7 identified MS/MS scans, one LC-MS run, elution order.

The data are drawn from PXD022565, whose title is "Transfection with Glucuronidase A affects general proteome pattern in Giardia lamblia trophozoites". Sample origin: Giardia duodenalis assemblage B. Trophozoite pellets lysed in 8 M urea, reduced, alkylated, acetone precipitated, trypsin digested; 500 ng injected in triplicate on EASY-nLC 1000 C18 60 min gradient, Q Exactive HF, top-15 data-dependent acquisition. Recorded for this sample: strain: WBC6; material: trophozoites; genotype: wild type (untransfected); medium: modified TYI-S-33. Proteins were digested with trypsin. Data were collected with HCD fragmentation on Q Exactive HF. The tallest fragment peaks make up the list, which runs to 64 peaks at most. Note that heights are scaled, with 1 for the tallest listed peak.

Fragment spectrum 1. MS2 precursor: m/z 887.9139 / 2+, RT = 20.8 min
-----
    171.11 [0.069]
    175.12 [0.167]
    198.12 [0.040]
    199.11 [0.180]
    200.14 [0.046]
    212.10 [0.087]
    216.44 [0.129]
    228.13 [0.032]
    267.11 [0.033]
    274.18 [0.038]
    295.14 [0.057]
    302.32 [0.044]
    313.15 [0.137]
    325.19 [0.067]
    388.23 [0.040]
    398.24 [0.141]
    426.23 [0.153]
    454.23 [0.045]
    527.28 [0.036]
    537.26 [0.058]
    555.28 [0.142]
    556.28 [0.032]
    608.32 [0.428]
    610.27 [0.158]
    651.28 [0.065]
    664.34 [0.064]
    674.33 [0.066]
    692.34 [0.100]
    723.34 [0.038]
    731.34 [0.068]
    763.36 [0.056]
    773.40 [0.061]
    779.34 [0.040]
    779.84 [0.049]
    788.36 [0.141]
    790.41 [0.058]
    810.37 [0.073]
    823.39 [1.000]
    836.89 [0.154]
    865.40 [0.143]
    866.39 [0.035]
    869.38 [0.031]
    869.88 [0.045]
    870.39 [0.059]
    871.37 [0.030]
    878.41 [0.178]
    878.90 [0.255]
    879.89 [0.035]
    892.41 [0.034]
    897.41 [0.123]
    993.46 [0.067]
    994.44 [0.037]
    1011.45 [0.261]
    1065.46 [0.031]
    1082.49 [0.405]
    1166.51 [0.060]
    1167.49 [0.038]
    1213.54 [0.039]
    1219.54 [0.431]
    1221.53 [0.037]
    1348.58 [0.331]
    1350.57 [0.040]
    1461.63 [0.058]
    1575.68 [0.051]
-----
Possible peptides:
1. TPNIEHANSSDGYNVR picked at isotope +1 - very high, 99%
Measured neutral mass: 1773.813 Da (M+1 peak) | Residues whose order the peaks leave open: G12-Y13
Matched peaks:
mz,ion
171.11,a2
175.12,y1
199.11,b2
200.14,internal NI-CO
212.10,internal PN
228.13,internal NI
267.11,internal EH
274.18,y2
295.14,b3-H2O
313.15,b3
325.19,internal PNI
388.23,y3
398.24,a4
426.23,b4
454.23,internal PNIE
527.28,a5
537.26,b5-H2O
555.28,b5
608.32,y5
610.27,y11++
664.34,a6
674.33,b6-H2O
692.34,b6
723.34,y6
731.34,y13++
779.84,y14-NH3++
788.36,y14++
810.37,y7
836.89,y15++
878.41,precursor-H2O++
878.90,precursor-NH3++
897.41,y8
1011.45,y9
1065.46,y10-NH3
1082.49,y10
1166.51,b11
1219.54,y11
1348.58,y12

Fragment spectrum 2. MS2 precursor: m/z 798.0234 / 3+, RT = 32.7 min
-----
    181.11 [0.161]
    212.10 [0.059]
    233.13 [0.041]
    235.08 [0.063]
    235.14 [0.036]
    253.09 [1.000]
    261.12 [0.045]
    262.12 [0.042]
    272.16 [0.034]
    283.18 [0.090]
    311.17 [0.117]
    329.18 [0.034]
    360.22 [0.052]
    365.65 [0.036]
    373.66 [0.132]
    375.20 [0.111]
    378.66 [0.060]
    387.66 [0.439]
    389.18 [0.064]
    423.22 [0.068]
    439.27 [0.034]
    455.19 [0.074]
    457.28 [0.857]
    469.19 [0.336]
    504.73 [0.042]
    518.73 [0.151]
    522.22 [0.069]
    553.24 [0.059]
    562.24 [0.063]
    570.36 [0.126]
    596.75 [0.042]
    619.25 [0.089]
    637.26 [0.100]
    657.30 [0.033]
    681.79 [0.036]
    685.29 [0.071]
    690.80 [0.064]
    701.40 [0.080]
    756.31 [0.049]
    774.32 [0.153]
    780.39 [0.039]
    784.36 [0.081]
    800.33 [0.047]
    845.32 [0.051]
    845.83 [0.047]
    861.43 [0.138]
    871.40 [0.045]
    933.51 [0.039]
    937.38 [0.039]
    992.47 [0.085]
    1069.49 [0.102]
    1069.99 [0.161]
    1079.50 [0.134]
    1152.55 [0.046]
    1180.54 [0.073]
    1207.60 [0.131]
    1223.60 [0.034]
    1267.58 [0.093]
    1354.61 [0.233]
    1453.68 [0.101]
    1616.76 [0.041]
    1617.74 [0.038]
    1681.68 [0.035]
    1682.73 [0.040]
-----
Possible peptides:
1. HDPEGTHYVSSTSMC[Carbamidomethyl]MLPGGVK picked at isotope +2 - very high, 99%
Measured neutral mass: 2391.048 Da (M+2 peak) | Residues whose order the peaks leave open: H1-D2, P3-T6, G19-K22
Matched peaks:
mz,ion
212.10,internal PGG
235.08,b2-H2O
253.09,b2
311.17,internal PGGV
360.22,y4
378.66,b7-H2O++
387.66,b7++
457.28,y5
469.19,b8++
518.73,b9++
553.24,b10-H2O++
562.24,b10++
570.36,y6
596.75,b11-H2O++
619.25,b6-H2O
637.26,b6
685.29,internal PEGTHY
690.80,b13-H2O++
701.40,y7
756.31,b7-H2O
774.32,b7
861.43,y8
937.38,b8
992.47,y9
1069.49,y20++
1069.99,y20++ isotope
1079.50,y10
1180.54,y11
1267.58,y12
1354.61,y13
1453.68,y14

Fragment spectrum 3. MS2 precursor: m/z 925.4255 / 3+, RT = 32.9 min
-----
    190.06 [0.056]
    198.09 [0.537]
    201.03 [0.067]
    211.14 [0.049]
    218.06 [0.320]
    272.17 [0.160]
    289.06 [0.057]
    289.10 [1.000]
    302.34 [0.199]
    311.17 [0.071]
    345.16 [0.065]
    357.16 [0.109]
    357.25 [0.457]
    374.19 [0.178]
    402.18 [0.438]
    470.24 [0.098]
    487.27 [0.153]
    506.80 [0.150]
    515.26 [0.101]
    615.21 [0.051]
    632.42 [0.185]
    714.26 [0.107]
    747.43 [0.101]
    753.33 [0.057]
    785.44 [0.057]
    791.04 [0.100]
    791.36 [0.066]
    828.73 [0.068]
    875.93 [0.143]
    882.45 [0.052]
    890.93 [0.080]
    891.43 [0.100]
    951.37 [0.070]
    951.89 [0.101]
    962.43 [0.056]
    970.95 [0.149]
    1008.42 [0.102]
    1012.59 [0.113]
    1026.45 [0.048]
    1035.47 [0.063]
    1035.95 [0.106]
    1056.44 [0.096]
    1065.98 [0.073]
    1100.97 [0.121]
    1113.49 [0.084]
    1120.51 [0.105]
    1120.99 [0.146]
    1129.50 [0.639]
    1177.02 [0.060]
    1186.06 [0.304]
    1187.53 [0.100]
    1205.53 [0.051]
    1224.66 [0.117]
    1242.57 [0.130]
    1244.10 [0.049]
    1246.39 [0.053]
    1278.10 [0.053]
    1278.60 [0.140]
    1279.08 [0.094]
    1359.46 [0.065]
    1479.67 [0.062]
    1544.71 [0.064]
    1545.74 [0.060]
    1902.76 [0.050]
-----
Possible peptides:
1. GC[Carbamidomethyl]ALLGMEC[Carbamidomethyl]HVC[Carbamidomethyl]C[Carbamidomethyl]PDHKDFKPIK picked at isotope +2 - very high, 99%
Measured neutral mass: 2773.255 Da (M+2 peak) | Residues whose order the peaks leave open: G1-C2, H10-V11, P14-D15, H16-K17, F19-K20, P21-K23
Matched peaks:
mz,ion
190.06,a2
211.14,internal PI
218.06,b2
289.10,b3
345.16,internal C[Carbamidomethyl]AL
357.25,y3
374.19,a4
402.18,b4
487.27,a5
506.80,y8++
515.26,b5
632.42,y5
747.43,y6
890.93,y14++
891.43,y14++ isotope
962.43,y15-NH3++
970.95,y15++
1012.59,y8
1026.45,y16-H2O++
1035.47,y16++
1100.97,y17++
1120.51,y18-H2O++
1120.99,y18-NH3++
1129.50,y18++
1177.02,y19-H2O++
1186.06,y19++
1224.66,y10
1242.57,y20++
1278.10,y21++
1278.60,y21++ isotope
1544.71,y12

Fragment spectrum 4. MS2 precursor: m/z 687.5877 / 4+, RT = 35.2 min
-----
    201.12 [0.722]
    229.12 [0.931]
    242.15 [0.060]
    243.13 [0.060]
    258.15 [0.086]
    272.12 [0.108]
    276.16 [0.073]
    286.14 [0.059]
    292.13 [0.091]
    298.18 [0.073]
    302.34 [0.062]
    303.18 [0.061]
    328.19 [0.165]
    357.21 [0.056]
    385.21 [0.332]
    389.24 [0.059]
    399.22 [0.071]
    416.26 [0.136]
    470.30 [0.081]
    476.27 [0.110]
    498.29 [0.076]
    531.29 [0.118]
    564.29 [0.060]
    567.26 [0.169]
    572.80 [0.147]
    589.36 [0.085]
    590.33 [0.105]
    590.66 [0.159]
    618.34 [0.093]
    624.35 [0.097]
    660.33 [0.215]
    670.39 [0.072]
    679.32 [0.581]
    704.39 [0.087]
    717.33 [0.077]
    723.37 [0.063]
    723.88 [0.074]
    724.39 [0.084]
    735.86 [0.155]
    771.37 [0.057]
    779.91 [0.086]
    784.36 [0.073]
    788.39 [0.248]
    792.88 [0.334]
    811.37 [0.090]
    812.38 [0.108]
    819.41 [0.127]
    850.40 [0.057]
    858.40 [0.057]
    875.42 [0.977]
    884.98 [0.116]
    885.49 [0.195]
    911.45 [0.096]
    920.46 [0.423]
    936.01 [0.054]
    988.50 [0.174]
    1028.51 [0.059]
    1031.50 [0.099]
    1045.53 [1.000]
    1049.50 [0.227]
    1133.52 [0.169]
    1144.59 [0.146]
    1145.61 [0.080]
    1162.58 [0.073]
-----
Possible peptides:
1. KDDTEKPVGGTGGDLNLETDDLSIEK picked at isotope +1 - high, 90%
Measured neutral mass: 2746.322 Da (M+1 peak) | Residues whose order the peaks leave open: K1-D14, E25-K26
Matched peaks:
mz,ion
258.15,y2-H2O
276.16,y2
286.14,internal GDL
389.24,y3
476.27,y4
589.36,y5
679.32,b14++
704.39,y6
735.86,b15++
784.36,b16-NH3++
792.88,b16++
819.41,y7
920.46,y8
1031.50,y9-H2O
1049.50,y9
1162.58,y10

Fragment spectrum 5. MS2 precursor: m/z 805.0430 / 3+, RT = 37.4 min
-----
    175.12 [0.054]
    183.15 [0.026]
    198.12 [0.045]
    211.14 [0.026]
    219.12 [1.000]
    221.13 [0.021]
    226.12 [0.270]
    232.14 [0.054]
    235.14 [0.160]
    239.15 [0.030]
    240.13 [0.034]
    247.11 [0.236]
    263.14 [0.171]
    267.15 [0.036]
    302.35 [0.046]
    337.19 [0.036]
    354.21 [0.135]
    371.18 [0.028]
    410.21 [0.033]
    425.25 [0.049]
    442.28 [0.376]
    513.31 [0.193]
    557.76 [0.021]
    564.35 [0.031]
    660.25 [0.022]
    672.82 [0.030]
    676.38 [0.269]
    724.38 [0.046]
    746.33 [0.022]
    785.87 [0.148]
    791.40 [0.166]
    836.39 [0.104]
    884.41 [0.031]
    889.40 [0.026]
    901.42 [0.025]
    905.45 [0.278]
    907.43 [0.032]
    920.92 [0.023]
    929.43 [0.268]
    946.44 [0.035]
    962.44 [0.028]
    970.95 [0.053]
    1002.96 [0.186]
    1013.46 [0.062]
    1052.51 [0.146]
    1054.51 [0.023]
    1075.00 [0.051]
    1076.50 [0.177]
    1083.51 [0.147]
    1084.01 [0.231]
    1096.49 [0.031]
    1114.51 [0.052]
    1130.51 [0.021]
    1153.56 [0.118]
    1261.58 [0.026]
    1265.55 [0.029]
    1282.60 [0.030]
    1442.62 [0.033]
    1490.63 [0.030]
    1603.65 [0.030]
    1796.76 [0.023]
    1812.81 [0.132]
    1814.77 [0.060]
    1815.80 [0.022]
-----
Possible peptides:
1. M[Oxidation]VPQKPLC[Carbamidomethyl]C[Carbamidomethyl]ETFNDYAPLGR picked at isotope +1 - very high, 99%
Measured neutral mass: 2412.107 Da (M+1 peak) | Residues whose order the peaks leave open: M1-V2, P3-Q4, P6-C8, P17-L18
Matched peaks:
mz,ion
175.12,y1
183.15,internal PL-CO
198.12,internal PQ-CO
211.14,internal PL
219.12,a2
226.12,internal PQ
232.14,y2
247.11,b2
354.21,internal PQK
371.18,internal PLC[Carbamidomethyl]
425.25,y4-NH3
442.28,y4
513.31,y5
564.35,internal PQKPL
660.25,internal PLC[Carbamidomethyl]C[Carbamidomethyl]E
676.38,y6
724.38,internal PQKPLC[Carbamidomethyl]
791.40,y7
905.45,y8
962.44,y16-NH3++
970.95,y16++
1052.51,y9
1075.00,y18-NH3++
1083.51,y18++
1084.01,y18++ isotope
1130.51,b9
1153.56,y10
1282.60,y11
1442.62,y12
1812.81,y15

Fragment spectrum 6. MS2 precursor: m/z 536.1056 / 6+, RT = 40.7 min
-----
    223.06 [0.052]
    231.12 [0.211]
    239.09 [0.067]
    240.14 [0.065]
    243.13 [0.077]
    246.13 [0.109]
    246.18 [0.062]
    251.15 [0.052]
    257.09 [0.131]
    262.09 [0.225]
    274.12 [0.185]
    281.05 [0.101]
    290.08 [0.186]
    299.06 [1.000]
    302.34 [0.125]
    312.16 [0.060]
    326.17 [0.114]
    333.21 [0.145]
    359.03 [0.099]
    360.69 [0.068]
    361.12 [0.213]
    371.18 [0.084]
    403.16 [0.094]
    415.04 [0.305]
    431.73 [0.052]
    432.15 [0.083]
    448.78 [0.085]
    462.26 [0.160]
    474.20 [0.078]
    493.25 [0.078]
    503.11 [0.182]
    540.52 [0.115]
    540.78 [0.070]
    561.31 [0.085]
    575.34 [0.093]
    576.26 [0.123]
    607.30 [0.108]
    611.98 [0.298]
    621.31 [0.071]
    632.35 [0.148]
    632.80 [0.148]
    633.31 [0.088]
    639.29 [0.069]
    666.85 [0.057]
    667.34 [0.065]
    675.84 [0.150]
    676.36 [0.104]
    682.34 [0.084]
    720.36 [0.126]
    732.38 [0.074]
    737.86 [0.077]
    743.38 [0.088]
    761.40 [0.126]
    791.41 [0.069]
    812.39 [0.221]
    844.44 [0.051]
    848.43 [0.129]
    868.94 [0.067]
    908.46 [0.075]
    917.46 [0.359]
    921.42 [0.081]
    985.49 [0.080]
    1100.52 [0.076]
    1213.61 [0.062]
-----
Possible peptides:
1. LC[Carbamidomethyl]EAALEKHPDIPIC[Carbamidomethyl]IHLDHGDTLESVK picked at isotope +1 - very high, 99%
Measured neutral mass: 3210.590 Da (M+1 peak) | Residues whose order the peaks leave open: L1-C2, A5-H9, P10-D11, D22-T23, V27-K28
Matched peaks:
mz,ion
246.13,a2
246.18,y2
274.12,b2
326.17,internal PDI
333.21,y3
361.12,internal C[Carbamidomethyl]EA
371.18,internal PIC[Carbamidomethyl]
403.16,b3
432.15,internal C[Carbamidomethyl]EAA
462.26,y4
474.20,b4
493.25,y9++
575.34,y5
607.30,y11++
611.98,y16+++
632.80,b11++
675.84,y12++
720.36,y19+++
732.38,y13++
737.86,b13++
791.41,y7
812.39,y14++
848.43,y8
868.94,y15++
908.46,y16-H2O++
917.46,y16++
985.49,y9
1100.52,y10
1213.61,y11

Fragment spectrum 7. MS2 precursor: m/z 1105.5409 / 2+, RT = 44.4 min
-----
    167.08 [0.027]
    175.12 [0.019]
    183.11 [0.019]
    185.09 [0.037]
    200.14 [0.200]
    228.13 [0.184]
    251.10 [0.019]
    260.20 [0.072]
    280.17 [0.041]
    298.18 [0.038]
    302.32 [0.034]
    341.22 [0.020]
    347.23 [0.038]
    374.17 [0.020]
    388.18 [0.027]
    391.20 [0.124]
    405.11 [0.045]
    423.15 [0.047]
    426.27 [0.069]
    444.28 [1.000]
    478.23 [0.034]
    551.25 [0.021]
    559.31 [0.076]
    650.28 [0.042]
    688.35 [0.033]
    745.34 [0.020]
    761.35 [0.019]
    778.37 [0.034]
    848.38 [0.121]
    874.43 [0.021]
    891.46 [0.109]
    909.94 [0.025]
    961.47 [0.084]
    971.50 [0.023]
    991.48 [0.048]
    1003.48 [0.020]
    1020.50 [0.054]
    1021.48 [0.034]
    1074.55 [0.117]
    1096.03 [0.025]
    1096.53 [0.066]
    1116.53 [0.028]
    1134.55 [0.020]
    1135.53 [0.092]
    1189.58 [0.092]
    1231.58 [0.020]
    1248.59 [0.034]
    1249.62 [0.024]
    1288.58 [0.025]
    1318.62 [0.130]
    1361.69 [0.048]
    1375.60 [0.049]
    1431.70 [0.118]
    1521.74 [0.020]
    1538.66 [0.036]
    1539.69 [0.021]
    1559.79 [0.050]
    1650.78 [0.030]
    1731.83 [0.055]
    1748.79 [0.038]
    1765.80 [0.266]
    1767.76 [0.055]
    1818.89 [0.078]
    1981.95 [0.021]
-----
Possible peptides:
1. NLYSGDKIEDLLC[Carbamidomethyl]EDPSIK picked at isotope +1 - very high, 99%
Measured neutral mass: 2209.067 Da (M+1 peak) | Residues whose order the peaks leave open: N1-L2, G5-D6, I18-K19
Matched peaks:
mz,ion
167.08,internal PS-H2O
185.09,internal PS
200.14,a2
228.13,b2
251.10,internal YS
260.20,y2
280.17,internal PSI-H2O
298.18,internal PSI
347.23,y3
374.17,b3-NH3
388.18,internal SGDK
391.20,b3
405.11,internal C[Carbamidomethyl]ED
423.15,internal YSGD
426.27,y4-H2O
444.28,y4
478.23,b4
559.31,y5
650.28,b6
688.35,y6
761.35,b7-NH3
778.37,b7
848.38,y7
874.43,b8-NH3
891.46,b8
909.94,y16++
961.47,y8
991.48,y17++
1003.48,b9-NH3
1020.50,b9
1074.55,y9
1096.03,precursor-H2O++
1096.53,precursor-NH3++
1135.53,b10
1189.58,y10
1231.58,b11-NH3
1318.62,y11
1361.69,b12
1431.70,y12
1521.74,b13
1559.79,y13
1650.78,b14
1731.83,y15
1748.79,b15-NH3
1765.80,b15
1818.89,y16
1981.95,y17